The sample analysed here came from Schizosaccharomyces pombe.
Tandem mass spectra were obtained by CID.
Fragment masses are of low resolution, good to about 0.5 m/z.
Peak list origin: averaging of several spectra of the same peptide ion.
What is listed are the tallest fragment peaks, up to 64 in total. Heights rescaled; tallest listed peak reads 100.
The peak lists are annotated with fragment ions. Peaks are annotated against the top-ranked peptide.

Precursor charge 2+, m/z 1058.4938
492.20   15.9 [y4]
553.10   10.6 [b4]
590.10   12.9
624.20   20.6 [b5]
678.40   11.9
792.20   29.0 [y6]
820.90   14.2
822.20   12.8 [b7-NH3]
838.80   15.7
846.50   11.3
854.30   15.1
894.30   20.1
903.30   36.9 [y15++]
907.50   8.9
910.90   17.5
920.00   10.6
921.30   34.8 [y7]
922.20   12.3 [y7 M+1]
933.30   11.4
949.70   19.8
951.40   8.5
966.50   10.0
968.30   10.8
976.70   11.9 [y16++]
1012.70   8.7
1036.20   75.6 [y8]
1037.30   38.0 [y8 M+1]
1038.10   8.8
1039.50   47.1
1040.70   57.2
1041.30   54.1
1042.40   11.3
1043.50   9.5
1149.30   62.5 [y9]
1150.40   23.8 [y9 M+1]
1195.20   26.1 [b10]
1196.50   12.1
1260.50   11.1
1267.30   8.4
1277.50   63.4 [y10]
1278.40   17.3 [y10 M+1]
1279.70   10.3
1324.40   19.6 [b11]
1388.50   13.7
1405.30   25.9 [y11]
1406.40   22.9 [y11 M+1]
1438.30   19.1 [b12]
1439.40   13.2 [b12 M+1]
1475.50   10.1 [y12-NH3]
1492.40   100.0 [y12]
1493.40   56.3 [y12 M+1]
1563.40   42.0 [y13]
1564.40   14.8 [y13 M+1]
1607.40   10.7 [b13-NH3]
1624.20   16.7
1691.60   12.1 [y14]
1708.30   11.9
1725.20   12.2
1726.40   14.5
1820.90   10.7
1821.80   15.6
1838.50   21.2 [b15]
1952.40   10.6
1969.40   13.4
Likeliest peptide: YFNQASQQLDENWTLMK, probability 0.99
PTMs: none | Elemental formula: C94H138N24O30S | Explained intensity: 61% | Species: Schizosaccharomyces pombe | Order not shown by the fragments: T14-L15, M16-K17